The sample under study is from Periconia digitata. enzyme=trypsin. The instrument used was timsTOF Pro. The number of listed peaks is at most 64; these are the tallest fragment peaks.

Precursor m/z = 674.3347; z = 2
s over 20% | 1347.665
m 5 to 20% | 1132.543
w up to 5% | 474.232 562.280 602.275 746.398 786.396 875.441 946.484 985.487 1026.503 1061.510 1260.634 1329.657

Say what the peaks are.
y5+ 562.280, y7+ +AL 746.398, y8+ +E 875.441, y9+ +A 946.484, y10+ +D 1061.510, y11+ +A 1132.543, y12+ +K 1260.634, b6+ 602.275, b8+ +AL 786.396, b10+ +AQ 985.487, parent+ 1347.665

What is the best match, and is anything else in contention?
SKADAEALAQSEK
Chance of being right: 0.99
Also possible: none in contention

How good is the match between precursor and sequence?
Expected m/z 674.3412; deviation -9.6 ppm.

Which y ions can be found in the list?
y5, y7, y8, y9, y10, y11 and y12.

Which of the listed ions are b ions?
b6, b8 and b10.